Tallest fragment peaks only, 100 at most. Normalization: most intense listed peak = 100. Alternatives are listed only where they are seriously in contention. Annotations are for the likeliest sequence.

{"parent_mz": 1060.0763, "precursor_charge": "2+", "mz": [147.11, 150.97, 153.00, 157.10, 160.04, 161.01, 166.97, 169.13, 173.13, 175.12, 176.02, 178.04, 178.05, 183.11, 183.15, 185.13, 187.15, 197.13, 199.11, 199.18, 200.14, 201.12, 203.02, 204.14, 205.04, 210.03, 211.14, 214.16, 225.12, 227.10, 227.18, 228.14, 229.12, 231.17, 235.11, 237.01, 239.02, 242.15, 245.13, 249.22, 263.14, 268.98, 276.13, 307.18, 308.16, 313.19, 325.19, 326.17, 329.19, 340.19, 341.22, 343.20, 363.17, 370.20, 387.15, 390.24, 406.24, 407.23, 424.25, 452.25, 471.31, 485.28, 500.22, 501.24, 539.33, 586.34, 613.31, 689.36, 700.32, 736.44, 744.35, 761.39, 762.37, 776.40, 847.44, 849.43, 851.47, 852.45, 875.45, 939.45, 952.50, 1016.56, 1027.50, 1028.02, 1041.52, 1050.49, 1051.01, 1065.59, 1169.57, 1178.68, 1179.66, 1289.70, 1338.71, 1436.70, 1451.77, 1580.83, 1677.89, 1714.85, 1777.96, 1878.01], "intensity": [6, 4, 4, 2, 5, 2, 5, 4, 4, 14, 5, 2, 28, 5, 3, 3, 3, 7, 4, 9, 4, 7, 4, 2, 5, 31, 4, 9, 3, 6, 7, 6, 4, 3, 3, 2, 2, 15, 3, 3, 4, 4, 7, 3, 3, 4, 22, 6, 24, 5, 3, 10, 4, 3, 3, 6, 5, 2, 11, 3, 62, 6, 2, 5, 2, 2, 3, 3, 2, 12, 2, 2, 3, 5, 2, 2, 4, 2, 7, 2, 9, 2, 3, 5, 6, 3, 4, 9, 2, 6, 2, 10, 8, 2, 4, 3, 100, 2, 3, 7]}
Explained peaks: 175.12 (y1) | 214.16 (a2) | 225.12 (b2-NH3) | 242.15 (b2) | 325.19 (b3-H2O) | 326.17 (b3-NH3) | 340.19 (int. PEL) | 343.20 (b3) | 424.25 (b4-H2O) | 500.22 (int. PELC[Carbamidomethyl]) | 736.44 (y6) | 851.47 (y7) | 952.50 (y8) | 1065.59 (y9) | 1178.68 (y10) | 1338.71 (y11) | 1580.83 (y13) | 1677.89 (y14) | 1878.01 (y16)
Possible sequences:
1) QLTVPELC[Carbamidomethyl]LLTDSFILTR - 98%
PTMs: carbamidomethylation on C8
Monoisotopic mass: 2118.1395 Da
Explained intensity: 37%
Bonds covered: 11 of 17
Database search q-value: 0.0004
Measured neutral mass: 2118.138 Da

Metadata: Organisms in this study: Chlamydomonas reinhardtii and Saccharomyces cerevisiae. Sample conditions: material: cell lysate; medium: full medium with 2% glucose; extract: GFP-Trap co-immunoprecipitation, on-bead tryptic digest. Cleaved with trypsin. Spectrometer: Q Exactive HF. These are deconvoluted peaks, so an ion of higher charge, the precursor included, can appear at its 1+ m/z.